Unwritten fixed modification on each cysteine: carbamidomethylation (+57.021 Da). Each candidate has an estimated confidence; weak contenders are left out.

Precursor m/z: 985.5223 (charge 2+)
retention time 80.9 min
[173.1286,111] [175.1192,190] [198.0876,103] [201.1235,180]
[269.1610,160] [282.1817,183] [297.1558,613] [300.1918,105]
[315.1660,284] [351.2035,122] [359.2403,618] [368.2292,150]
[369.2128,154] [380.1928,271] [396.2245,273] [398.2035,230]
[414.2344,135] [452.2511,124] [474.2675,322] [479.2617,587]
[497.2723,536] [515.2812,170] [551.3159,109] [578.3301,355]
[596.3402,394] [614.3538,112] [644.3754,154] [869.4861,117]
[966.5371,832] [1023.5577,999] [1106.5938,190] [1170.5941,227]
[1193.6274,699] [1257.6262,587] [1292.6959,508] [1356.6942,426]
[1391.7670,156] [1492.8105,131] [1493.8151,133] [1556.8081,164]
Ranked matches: {"VGGTVTVVSM[+15.9949]GPPQAVDALR": "firm"}
Mods: oxidation on M10
Monoisotopic mass: 1969.0303 Da
Mass error: -0.1 ppm
Bond coverage: 13 of 19
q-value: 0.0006
Assignments:
[173.1286,111](internal-TV-CO) [175.1192,190](y1) [198.0876,103](?) [201.1235,180](internal-TV)
[269.1610,160](?) [282.1817,183](internal-VTV-H2O) [297.1558,613](b4-H2O) [300.1918,105](internal-VTV)
[315.1660,284](b4) [351.2035,122](?) [359.2403,618](y3) [368.2292,150](?)
[369.2128,154](?) [380.1928,271](internal-GPPQ) [396.2245,273](b5-H2O) [398.2035,230](?)
[414.2344,135](b5) [452.2511,124](?) [474.2675,322](y4) [479.2617,587](?)
[497.2723,536](b6-H2O) [515.2812,170](b6) [551.3159,109](?) [578.3301,355](?)
[596.3402,394](b7-H2O) [614.3538,112](b7) [644.3754,154](y6) [869.4861,117](y8)
[966.5371,832](y9) [1023.5577,999](y10) [1106.5938,190](y11-CH4SO) [1170.5941,227](y11)
[1193.6274,699](y12-CH4SO) [1257.6262,587](y12) [1292.6959,508](y13-CH4SO) [1356.6942,426](y13)
[1391.7670,156](y14-CH4SO) [1492.8105,131](y15-CH4SO) [1493.8151,133](y15-CH4SO iso1) [1556.8081,164](y15)

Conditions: The sample: organism: Clostridium kluyveri-dominated enrichment culture; material: cell pellet; medium: mineral medium. Protease for the digest: trypsin. Fragment spectra were generated by HCD and measured on Q Exactive.